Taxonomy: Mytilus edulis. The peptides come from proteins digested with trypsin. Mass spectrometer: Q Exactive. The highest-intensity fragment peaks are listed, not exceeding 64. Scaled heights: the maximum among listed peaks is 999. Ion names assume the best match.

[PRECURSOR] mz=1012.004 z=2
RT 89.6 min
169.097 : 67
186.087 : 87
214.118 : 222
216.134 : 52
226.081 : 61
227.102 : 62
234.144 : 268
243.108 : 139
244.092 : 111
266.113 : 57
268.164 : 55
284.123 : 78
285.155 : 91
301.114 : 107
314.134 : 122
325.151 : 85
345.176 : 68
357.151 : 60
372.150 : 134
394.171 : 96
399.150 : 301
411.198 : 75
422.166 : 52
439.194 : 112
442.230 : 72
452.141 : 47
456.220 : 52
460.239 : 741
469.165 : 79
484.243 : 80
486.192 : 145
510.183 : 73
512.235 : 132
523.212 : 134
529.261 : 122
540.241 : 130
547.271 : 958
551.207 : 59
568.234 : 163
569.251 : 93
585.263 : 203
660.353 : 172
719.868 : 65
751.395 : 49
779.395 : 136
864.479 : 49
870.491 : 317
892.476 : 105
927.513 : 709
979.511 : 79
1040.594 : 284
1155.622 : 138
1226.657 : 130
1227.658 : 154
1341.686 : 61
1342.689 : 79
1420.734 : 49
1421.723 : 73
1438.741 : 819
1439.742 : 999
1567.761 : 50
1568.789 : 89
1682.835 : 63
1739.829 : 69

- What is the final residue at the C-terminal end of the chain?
  It is lysine (K).

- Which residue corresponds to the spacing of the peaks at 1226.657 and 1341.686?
  That is a gap of 115.029, so it matches aspartate (D) (residue mass 115.027).

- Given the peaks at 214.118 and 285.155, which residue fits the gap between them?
  Gap 71.037: alanine (A), residue mass 71.037.

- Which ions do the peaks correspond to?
  234.14  y2
460.24  y4
547.27  y5
660.35  y6
870.49  y8
927.51  y9
1040.59  y10
1155.62  y11
1226.66  y12
1341.69  y13
1438.74  y14
719.87  y14²⁺
214.12  b2
285.16  b3
456.22  b5
585.26  b6
216.13  y2-H2O
345.18  y3-H2O
442.23  y4-H2O
529.26  y5-H2O
1420.73  y14-H2O
1421.72  y14-NH3
325.15  b4-NH3
439.19  b5-NH3
568.23  b6-NH3
186.09  internal NA
226.08  internal NE-H2O
227.10  internal EP
243.11  internal NAG
244.09  internal NE
268.16  internal IGP
284.12  internal PDA
301.11  internal GNE
314.13  internal SPE
357.15  internal NAGN
372.15  internal AGNE
399.15  internal PDAD
512.24  internal PDADI
569.25  internal PDADIG
1227.66  y12 isotope
1342.69  y13 isotope
1439.74  y14 isotope

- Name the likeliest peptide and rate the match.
  VNAGNEPDADIGPLISPESK (0.99)